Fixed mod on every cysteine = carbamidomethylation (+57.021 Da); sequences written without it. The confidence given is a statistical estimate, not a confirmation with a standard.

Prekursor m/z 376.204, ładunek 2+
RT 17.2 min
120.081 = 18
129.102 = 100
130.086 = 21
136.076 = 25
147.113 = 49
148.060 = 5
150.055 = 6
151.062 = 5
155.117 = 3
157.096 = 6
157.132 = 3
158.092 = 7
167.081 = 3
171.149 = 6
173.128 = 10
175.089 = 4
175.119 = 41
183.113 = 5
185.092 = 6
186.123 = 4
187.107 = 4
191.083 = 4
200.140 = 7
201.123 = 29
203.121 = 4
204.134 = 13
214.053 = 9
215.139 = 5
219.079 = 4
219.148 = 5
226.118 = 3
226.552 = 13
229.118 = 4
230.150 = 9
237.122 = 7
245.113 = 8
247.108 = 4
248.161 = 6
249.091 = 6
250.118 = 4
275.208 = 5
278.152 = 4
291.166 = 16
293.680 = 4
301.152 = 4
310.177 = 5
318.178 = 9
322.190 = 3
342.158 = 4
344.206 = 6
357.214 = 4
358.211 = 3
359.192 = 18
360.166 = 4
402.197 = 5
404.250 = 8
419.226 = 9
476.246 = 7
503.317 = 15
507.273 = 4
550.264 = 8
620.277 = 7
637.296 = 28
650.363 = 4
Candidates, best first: {"TM[Oxidation]VLSGK": 0.99}
Mods: oxidation on M2 | Theoretical neutral mass: 750.3946 Da | Share of listed intensity explained: 39% | Bonds covered: 5 of 6 | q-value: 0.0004 | Measured neutral mass: 750.393 Da | Order not fixed by the main ion series: T1-M2
Peak identities: 129.102 = y1-H2O | 130.086 = y1-NH3 | 147.113 = y1 | 185.092 = b2-CH4SO | 186.123 = y2-H2O | 187.107 = y2-NH3 | 204.134 = y2 | 249.091 = b2 | 291.166 = y3 | 344.206 = prec-CH4SO++ | 357.214 = int. VLSG | 404.250 = y4 | 503.317 = y5

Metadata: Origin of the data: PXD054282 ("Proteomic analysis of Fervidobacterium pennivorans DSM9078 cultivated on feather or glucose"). organism=Fervidobacterium pennivorans DSM 9078. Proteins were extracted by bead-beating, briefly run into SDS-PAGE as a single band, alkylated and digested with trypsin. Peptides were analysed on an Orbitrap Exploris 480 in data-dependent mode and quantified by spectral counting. Conditions of this sample: strain: DSM 9078; genome: CP003260. Protein cleavage by trypsin. What were the spectra measured on? Orbitrap Exploris 480.